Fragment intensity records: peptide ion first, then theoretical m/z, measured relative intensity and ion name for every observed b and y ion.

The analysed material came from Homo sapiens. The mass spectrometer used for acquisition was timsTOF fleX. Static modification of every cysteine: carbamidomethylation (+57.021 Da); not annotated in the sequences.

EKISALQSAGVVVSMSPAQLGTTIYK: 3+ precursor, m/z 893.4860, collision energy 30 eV
310.1761 8 y2
423.2602 66 y3
524.3079 43 y4
546.3084 100 y10 2+
589.8244 55 y11 2+
641.8719 90 b13 2+
642.3821 40 b6
655.3447 52 y12 2+
682.3770 8 y6
685.3879 36 b14 2+
698.8607 72 y13 2+
750.9081 52 b15 2+
770.4407 31 b7
794.4242 76 b16 2+
795.4611 40 y7
797.9291 18 y15 2+
875.9741 41 y17 2+
878.4691 48 b18 2+
923.5197 38 y8
955.0086 6 y19 2+
985.5313 37 b10
994.5568 22 y9
999.0404 60 b20 2+
1019.0379 81 y20 2+
1078.0750 50 b22 2+
1084.5997 31 b11
1091.6095 67 y10
1178.6416 17 y11
1185.1409 43 b24 2+
1266.6725 39 b25 2+
1309.6820 26 y12
1396.7141 6 y13

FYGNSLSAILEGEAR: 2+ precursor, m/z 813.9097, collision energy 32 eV
432.2201 100 y4
482.2034 39 b4
561.2627 23 y5
569.2354 35 b5
674.3468 44 y6
682.3195 31 b6
769.3515 23 b7
787.4308 24 y7
840.3887 5 b8
858.4680 23 y8
945.5000 55 y9
953.4727 11 b9
1058.5841 30 y10
1066.5568 28 b10
1145.6161 46 y11
1195.5994 22 b11
1316.6804 16 y13

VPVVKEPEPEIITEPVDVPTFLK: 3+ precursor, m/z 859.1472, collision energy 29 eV
508.2948 42 y9 2+
552.8004 47 b10 2+
572.8160 49 y10 2+
605.3657 51 y5
609.3425 54 b11 2+
623.3399 46 y11 2+
665.8845 80 b12 2+
716.4083 46 b13 2+
780.9296 100 b14 2+
819.4611 24 y7
829.4560 41 b15 2+
849.4716 50 y15 2+
878.9902 40 b16 2+
918.5295 21 y8
986.0379 62 b18 2+
1015.5823 57 y9
1027.0406 53 y18 2+
1091.0881 35 y19 2+
1144.6249 18 y10
1158.6223 17 b21 2+
1217.6776 24 b11
1245.6725 5 y11
1330.7617 32 b12
1358.7566 5 y12

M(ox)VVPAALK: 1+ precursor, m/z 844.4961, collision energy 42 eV
247.1111 90 b2
331.2340 72 y3
346.1795 72 b3
499.3239 100 y5
585.3065 89 b6
598.3923 12 y6
698.3906 56 b7

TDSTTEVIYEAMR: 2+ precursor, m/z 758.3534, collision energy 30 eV
506.2391 47 y4
635.2519 100 b6
669.3025 83 y5
734.3203 20 b7
782.3865 84 y6
847.4044 25 b8
881.4550 50 y7
1010.4677 57 b9
1010.4976 36 y8
1111.5452 45 y9
1212.5929 40 y10

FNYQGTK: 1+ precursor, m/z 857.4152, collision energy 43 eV
262.1186 13 b2
305.1819 100 y3
425.1819 36 b3
433.2405 82 y4
596.3038 70 y5
610.2620 30 b5
710.3468 39 y6
711.3097 82 b6